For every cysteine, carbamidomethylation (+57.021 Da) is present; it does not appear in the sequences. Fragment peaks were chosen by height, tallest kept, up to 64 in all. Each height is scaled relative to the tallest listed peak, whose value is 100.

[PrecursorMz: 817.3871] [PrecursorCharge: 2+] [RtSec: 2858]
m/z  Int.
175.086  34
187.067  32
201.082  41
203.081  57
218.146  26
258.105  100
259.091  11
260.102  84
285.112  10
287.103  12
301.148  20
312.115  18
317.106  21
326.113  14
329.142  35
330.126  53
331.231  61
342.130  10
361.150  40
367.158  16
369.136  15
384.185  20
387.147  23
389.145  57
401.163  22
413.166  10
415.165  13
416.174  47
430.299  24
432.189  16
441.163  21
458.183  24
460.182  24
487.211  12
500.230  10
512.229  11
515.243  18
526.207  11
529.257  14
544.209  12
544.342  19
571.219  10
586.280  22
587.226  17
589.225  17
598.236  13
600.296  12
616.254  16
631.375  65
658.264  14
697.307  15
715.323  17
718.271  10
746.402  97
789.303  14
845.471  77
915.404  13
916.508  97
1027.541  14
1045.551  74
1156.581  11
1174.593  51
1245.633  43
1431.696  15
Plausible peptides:
1. MAGEAEEAVDSNVLAK - 0.99
Monoisotopic mass: 1632.7665 Da
Precursor error: -4.2 ppm
Cleavages seen: 13 of 15
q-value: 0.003
From protein: Internal virion protein (gp36, A9J7C3)
Matched peaks:
| m/z | ion |
|---|---|
| 218.146 | y2 |
| 331.231 | y3 |
| 430.299 | y4 |
| 544.342 | y5 |
| 631.375 | y6 |
| 746.402 | y7 |
| 845.471 | y8 |
| 916.508 | y9 |
| 1045.551 | y10 |
| 1174.593 | y11 |
| 1245.633 | y12 |
| 1431.696 | y14 |
| 260.102 | b3 |
| 389.145 | b4 |
| 460.182 | b5 |
| 589.225 | b6 |
| 718.271 | b7 |
| 789.303 | b8 |
| 1027.541 | y10-H2O |
| 1156.581 | y11-H2O |
| 571.219 | b6-H2O |
| 361.150 | a4 |
| 432.189 | a5 |
| 259.091 | internal-EE |
| 301.148 | internal-SNV |
| 312.115 | internal-EAE-H2O |
| 317.106 | internal-DSN |
| 329.142 | internal-AGEA |
| 330.126 | internal-EAE |
| 387.147 | internal-GEAE |
| 401.163 | internal-AEEA |
| 416.174 | internal-VDSN |

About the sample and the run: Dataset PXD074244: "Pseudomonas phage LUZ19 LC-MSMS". Source species: Pseudomonas phage LUZ19. Peptides were generated by digestion with trypsin. Instrument of acquisition: impact II.